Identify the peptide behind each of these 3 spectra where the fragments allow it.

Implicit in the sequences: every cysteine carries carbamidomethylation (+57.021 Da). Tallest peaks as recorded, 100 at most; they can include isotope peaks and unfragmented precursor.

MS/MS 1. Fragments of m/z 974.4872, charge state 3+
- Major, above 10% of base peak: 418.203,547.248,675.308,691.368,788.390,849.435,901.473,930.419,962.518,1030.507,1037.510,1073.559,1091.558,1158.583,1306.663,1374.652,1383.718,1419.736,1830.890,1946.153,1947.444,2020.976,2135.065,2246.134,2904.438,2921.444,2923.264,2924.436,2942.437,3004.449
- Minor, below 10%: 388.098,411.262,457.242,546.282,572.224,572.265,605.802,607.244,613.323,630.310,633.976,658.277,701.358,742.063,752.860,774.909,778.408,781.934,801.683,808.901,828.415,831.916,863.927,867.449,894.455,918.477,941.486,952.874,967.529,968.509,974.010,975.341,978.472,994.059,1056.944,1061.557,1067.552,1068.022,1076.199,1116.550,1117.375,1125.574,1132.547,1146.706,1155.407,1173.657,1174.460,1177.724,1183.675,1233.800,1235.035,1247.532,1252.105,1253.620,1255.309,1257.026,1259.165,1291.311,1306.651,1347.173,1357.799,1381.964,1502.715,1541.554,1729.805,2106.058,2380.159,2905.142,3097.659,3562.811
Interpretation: LTK[hydroxyisobutyryl]DFSALESQLQDTQELLQEENR (confidence 70%)
Peak assignments: b3-H2O at 411.262, y3 at 418.203, internal SQLQ at 457.242, b9^2+ at 546.282, y4 at 547.248, y10^2+ at 630.310, y5-NH3 at 658.277, y5 at 675.308, b5 at 691.368, b12-H2O^2+ at 701.358, b6 at 778.408, y6 at 788.390, b14^2+ at 831.916, b7 at 849.435, y14-NH3^2+ at 863.927, y7 at 901.473, b8 at 962.518, y8 at 1030.507, b9-H2O at 1073.559, b9 at 1091.558, y9 at 1158.583, b11 at 1306.651, y11 at 1374.652, b12 at 1419.736, y12 at 1502.715, y15 at 1830.890, b17 at 2020.976, p at 2921.444

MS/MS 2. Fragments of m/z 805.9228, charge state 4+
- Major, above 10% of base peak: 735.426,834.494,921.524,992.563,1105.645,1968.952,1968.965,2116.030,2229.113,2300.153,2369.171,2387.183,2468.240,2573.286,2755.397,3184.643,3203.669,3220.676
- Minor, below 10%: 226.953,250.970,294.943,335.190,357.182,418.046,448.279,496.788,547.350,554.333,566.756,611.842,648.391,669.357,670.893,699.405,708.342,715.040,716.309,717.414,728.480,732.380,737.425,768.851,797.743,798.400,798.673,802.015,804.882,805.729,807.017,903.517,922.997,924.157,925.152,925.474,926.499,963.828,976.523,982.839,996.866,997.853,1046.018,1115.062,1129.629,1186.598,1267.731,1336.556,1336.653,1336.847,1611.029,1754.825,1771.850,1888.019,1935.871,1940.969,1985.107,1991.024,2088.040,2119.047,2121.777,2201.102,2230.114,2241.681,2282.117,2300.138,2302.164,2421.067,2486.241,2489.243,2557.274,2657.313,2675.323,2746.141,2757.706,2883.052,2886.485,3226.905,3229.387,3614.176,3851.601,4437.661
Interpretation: ASHHPADFTPAVHASLDK[hydroxyisobutyryl]FLASVSTVLTSK (confidence 20%); or ASHHPADFTPAVHASLDK[hydroxyisobutyryl]FIASVSTVLTSK (confidence 20%)
Peak assignments (best match): y3 at 335.190, y4 at 448.279, y10^2+ at 496.788, y5 at 547.350, b11^2+ at 566.756, y6 at 648.391, b7 at 716.309, y7-H2O at 717.414, y7 at 735.426, y8 at 834.494, y9-H2O at 903.517, y9 at 921.524, b26^3+ at 925.152, y10 at 992.563, y11 at 1105.645, b20^2+ at 1115.062, b17 at 1754.825, a18 at 1940.969, b18 at 1968.952, a19 at 2088.040, b19 at 2116.030, b20 at 2229.113, b20 iso1 at 2230.114, b21-H2O at 2282.117, b21 at 2300.153, b22-H2O at 2369.171, b22 at 2387.183, b23-H2O at 2468.240, b23 at 2486.241, b24 at 2573.286, b25-NH3 at 2657.313, b26-H2O at 2755.397, b27 at 2886.485, p at 3220.676

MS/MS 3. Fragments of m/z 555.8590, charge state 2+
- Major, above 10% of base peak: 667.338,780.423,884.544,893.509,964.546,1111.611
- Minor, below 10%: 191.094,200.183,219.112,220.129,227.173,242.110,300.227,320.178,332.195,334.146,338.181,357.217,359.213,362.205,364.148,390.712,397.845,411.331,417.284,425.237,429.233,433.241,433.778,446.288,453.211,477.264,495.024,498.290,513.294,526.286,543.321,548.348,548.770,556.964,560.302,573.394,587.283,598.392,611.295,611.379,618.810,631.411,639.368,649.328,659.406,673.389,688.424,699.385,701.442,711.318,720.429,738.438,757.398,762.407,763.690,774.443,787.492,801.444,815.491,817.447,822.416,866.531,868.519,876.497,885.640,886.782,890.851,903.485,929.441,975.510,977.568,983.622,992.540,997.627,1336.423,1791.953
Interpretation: IIPVDK[hydroxyisobutyryl]LVK (confidence 80%); or IIPVDKLVK[hydroxyisobutyryl] (confidence 10%)
Peak assignments (best match): b2 at 227.173, internal IPVD at 425.237, internal VDK[hydroxyisobutyryl] at 429.233, internal PVDK[hydroxyisobutyryl] at 526.286, y4 at 573.394, internal PVDK[hydroxyisobutyryl]L at 639.368, y5 at 688.424, internal PVDK[hydroxyisobutyryl]LV at 738.438, y6 at 787.492, y7-H2O at 866.531, y7 at 884.544, y8 at 997.627

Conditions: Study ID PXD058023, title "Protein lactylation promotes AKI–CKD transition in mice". The sample was prepared from Mus musculus. Proteins were cut into peptides with trypsin. Run on timsTOF Pro. Fragment m/z values are singly charged equivalents where a charge could be assigned, and as recorded otherwise.